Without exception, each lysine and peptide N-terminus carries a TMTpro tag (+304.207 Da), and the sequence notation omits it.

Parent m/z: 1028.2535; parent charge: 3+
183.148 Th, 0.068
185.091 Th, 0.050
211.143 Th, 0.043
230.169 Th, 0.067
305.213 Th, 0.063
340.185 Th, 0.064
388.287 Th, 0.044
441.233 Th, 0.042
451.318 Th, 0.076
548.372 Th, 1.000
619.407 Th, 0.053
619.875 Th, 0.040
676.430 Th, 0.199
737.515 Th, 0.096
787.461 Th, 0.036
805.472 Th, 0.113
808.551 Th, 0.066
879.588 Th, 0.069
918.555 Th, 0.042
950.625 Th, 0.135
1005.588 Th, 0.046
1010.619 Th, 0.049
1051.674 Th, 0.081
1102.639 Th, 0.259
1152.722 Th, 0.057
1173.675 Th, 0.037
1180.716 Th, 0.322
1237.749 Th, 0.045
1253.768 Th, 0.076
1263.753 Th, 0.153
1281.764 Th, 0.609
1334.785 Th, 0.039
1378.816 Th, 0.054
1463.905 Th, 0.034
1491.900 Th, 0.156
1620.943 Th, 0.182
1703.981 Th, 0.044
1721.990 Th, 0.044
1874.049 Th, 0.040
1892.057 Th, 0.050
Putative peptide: KAAATETPIETSTAPSLEGAPK [almost certain]
Modified residues: only the fixed ones
Mass error: +0.2 ppm
Intensity explained: 93%
Bond coverage: 20 of 21
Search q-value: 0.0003
Protein: Nascent polypeptide-associated complex subunit alpha, muscle-specific form (Naca, P70670)
Location: 1680-1701
Protein's organism: Mus musculus
Residues the ladder does not order: S12-T13
Marked peaks: 451.32: y1 | 548.37: y2 | 619.41: y3 | 676.43: y4 | 805.47: y5 | 918.56: y6 | 1005.59: y7 | 1102.64: y8 | 1173.68: y9 | 737.52: b1 | 808.55: b2 | 879.59: b3 | 950.63: b4 | 1051.67: b5 | 1180.72: b6 | 1281.76: b7 | 1378.82: b8 | 1491.90: b9 | 1620.94: b10 | 1721.99: b11 | 787.46: y5-H2O | 1263.75: b7-H2O | 1703.98: b11-H2O | 1892.06: b13-H2O | 1152.72: a6 | 1253.77: a7 | 1463.91: a9 | 183.15: internal PI-CO | 185.09: internal PS | 211.14: internal PI | 340.19: internal PIE | 441.23: internal ETPI | 305.21: tag ion

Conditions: Material from Mus musculus was analysed. Recorded for this sample: strain: C57BL/6J; genotype: wild type; mixed in run: ages 6, 15, 24 and 30 months. The protease used was trypsin. Spectrometer: Orbitrap Fusion Lumos.